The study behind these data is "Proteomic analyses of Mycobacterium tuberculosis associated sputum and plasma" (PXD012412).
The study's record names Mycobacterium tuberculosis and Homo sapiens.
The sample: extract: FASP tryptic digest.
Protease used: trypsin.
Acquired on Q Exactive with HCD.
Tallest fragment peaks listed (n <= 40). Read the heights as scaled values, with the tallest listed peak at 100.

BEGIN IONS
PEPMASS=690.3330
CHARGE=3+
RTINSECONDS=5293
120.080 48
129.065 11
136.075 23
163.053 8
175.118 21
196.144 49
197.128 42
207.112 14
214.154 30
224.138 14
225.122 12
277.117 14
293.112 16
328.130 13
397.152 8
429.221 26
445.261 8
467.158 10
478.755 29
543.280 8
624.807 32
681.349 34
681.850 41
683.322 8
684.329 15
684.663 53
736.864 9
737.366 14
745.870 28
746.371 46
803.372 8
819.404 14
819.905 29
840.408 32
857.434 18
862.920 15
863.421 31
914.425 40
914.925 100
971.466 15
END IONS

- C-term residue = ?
  Arginine, i.e. R.

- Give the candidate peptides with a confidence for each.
  QLCSFEIYEVPWENRR
Conf.: near certain

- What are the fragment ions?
  684.66 → parent-NH3+++
120.08 → F immonium
746.37 → y11++ 13C
197.13 → internal VP
681.85 → y10++ 13C
914.43 → y14++
681.35 → y10++
624.81 → y9++
840.41 → y6-NH3
863.42 → y13++ 13C
214.15 → a2
478.76 → y7++
745.87 → y11++
429.22 → y6++
136.08 → Y immonium
175.12 → y1
857.43 → y6
293.11 → internal YE
862.92 → y13++
684.33 → parent-H2O+++
819.40 → y12++
224.14 → b2-H2O
277.12 → internal FE
737.37 → y11-H2O++ 13C
328.13 → b3-NH3
225.12 → b2-NH3
467.16 → internal CSFE
736.86 → y11-H2O++
445.26 → y3
683.32 → internal PWENR
803.37 → b7-H2O
543.28 → y8++

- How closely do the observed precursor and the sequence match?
  Referenced to the computed m/z of 690.3352, the error is -3.1 ppm.

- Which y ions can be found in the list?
  y1, y3, y6, y7, y8, y9, y10, y11, y12, y13 and y14.